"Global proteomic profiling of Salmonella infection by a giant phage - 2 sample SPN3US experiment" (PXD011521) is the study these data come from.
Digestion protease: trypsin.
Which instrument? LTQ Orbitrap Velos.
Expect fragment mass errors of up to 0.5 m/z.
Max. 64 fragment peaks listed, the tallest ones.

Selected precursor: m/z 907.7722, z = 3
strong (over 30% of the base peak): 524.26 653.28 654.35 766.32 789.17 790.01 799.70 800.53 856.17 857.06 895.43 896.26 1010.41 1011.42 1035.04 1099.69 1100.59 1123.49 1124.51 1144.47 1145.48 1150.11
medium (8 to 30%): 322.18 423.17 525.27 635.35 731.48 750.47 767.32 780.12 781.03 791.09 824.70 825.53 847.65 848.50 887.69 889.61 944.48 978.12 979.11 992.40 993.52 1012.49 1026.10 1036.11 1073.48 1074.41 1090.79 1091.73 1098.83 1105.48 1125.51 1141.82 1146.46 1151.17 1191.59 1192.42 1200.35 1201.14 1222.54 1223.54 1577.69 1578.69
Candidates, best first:
1. AHYVLM[Oxidation]NVEAPQ[Deamidated]EVIDELETTFR (confidence 70%)
2. AH[Oxidation]YVLMNVEAPQ[Deamidated]EVIDELETTFR (confidence 10%)
Localization is not certain.
What each peak is (best match): y2 at 322.18, y3 at 423.17, y4 at 524.26, y4 13C at 525.27, y5-H2O at 635.35, y5 at 653.28, y5 13C at 654.35, b13++ at 750.47, y6 at 766.32, y6 13C at 767.32, y13++ at 789.17, b14++ at 799.70, y14++ at 824.70, b15++ at 856.17, y15++ at 889.61, y7 at 895.43, b8 at 944.48, y8-H2O at 992.40, y8-H2O 13C at 993.52, y8 at 1010.41, y8 13C at 1011.42, b18-H2O++ at 1026.10, b18++ at 1035.04, b9 at 1073.48, b9 13C at 1074.41, b19++ at 1099.69, y9-H2O at 1105.48, y9 at 1123.49, y9 13C at 1124.51, b10 at 1144.47, b10 13C at 1145.48, b20++ at 1150.11, b21-H2O++ at 1191.59, b21++ at 1200.35, y10 at 1222.54, y13 at 1577.69, y13 13C at 1578.69